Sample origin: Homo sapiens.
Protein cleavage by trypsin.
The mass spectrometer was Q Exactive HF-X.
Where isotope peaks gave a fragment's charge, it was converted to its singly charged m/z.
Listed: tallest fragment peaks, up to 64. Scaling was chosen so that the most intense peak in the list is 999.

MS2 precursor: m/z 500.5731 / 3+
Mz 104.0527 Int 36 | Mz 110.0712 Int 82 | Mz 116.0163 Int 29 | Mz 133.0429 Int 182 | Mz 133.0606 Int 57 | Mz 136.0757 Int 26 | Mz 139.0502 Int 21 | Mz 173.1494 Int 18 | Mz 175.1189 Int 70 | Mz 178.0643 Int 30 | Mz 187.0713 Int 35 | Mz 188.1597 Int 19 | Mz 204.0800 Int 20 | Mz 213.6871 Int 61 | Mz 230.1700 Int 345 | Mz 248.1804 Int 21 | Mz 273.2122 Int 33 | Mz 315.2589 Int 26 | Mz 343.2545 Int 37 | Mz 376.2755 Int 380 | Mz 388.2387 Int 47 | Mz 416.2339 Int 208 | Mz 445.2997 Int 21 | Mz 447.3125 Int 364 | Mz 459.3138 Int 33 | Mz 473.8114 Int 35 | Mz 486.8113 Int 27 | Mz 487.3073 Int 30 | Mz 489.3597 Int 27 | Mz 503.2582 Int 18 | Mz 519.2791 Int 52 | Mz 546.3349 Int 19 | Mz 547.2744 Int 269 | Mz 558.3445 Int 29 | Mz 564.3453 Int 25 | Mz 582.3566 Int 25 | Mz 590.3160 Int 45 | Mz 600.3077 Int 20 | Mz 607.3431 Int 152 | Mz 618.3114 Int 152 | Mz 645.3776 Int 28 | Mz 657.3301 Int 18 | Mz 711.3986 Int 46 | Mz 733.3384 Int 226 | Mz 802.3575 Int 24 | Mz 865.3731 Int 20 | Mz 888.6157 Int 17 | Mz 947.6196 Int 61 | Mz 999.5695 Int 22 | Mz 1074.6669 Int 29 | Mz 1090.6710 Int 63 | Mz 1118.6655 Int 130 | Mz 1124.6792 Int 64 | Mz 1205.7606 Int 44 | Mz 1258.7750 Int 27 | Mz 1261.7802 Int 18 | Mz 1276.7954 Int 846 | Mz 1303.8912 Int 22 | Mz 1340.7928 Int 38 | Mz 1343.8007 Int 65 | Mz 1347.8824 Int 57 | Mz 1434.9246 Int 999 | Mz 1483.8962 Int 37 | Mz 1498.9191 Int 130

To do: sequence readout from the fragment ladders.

Precursor neutral mass is 1498.697 Da (m/z 500.5731, charge state 3+).

y ladder as read from the C-terminus, with water plus a proton (19.018) as the base:
y1 376.2755: +357.2577 = K(+229.16)
y2 447.3125: +71.0370 = A
y3 607.3431: +160.0306 = C(+57.02)
Between the last y ion and the whole peptide (MH+): 892.36 = an unread stretch

b series from the N-terminal end, starting value H+ (1.007):
b? 416.2339: +415.2266 = perhaps W, or A + D, or E + G, after taking off the terminal +229.16 (order unknown)
b? 547.2744: +131.0405 = M
b? 618.3114: +71.0370 = A
b? 733.3384: +115.0270 = D

The complement of y 607.3431 lies 160.03 from b 733.3384: C(+57.02)

Reading, N- to C-terminus: <415.2266>MADC[Carbamidomethyl]C[Carbamidomethyl]AK[TMT6plex] (unresolved stretches are given as masses).

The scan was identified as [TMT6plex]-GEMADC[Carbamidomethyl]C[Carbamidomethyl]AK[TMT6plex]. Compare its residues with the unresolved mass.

Gap 415.2266 -> [TMT6plex]-GE (415.227)
Its calculated mass is 1498.698 Da, and the precursor gives 1498.697.

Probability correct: 99%
Labelled peaks: 104.0527 is Imm-M, 133.0429 is Imm-C(cam), 230.1700 is tag ion, 376.2755 is y1, 388.2387 is a2, 416.2339 is b2, 447.3125 is y2, 519.2791 is a3, 547.2744 is b3, 590.3160 is y3-NH3, 607.3431 is y3, 618.3114 is b4, 733.3384 is b5, 865.3731 is y5-NH3